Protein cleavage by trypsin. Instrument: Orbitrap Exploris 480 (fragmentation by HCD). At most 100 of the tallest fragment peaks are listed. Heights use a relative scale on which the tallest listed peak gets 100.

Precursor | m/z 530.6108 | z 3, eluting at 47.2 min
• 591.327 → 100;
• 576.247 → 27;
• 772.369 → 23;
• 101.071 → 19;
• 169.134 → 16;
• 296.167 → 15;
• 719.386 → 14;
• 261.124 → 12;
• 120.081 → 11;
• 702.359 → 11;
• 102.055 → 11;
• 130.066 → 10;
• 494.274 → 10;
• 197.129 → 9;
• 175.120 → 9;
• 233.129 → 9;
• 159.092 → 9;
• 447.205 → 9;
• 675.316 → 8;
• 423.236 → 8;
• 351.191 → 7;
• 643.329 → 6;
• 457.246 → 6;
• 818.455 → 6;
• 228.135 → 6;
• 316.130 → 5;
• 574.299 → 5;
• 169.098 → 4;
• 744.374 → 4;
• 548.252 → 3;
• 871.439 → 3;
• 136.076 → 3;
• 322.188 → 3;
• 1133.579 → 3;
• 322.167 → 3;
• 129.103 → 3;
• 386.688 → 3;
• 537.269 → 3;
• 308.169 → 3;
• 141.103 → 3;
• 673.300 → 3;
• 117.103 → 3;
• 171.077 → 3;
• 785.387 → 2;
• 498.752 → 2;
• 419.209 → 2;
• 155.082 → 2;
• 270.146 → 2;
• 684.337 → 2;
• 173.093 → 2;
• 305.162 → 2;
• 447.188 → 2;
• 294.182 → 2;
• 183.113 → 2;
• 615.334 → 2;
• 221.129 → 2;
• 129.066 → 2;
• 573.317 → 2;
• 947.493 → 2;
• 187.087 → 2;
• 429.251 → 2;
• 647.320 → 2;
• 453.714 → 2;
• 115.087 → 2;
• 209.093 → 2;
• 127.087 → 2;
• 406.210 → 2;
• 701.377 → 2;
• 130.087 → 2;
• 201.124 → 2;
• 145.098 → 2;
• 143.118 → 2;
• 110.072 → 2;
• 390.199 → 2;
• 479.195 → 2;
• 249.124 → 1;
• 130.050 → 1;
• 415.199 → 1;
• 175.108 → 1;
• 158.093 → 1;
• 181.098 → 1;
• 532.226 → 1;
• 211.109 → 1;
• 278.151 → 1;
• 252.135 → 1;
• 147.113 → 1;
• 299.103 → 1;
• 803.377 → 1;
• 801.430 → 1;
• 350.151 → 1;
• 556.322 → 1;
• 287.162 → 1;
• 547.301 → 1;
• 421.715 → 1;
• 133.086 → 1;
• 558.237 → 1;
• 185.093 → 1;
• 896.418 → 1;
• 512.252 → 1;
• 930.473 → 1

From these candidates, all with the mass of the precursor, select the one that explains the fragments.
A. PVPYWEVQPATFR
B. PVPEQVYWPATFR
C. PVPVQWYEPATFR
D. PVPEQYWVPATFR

Result: A, PVPYWEVQPATFR.

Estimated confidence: secure
Interpreted peaks:
101.071 imm(Q)
102.055 imm(E)
120.081 imm(F)
136.076 imm(Y)
141.103 int. PA-CO
145.098 int. AT-CO
155.082 int. AT-H2O
158.093 y1-NH3
159.092 imm(W)
169.098 int. PA
169.134 a2
173.093 int. AT
175.120 y1
197.129 b2
221.129 int. TF-CO
228.135 int. VQ
233.129 int. PY-CO
249.124 int. TF
252.135 int. PAT-H2O
261.124 int. PY
270.146 int. PAT
287.162 y5-H2O^2
294.182 b3
296.167 y5^2
305.162 y2-NH3
316.130 int. WE
322.188 y2
350.151 int. YW
351.191 y6-H2O^2
406.210 y3-NH3
415.199 int. WEV
423.236 y3
429.251 a4
447.205 int. PYW
457.246 b4
479.195 int. YWE
494.274 y4
573.317 y5-H2O
574.299 y5-NH3
576.247 int. PYWE
591.327 y5
615.334 a5
643.329 b5
675.316 int. PYWEV
701.377 y6-H2O
702.359 y6-NH3
719.386 y6
744.374 a6
772.369 b6
801.430 y7-NH3
803.377 int. PYWEVQ
818.455 y7
871.439 b7
930.473 y8-NH3
947.493 y8
1133.579 y9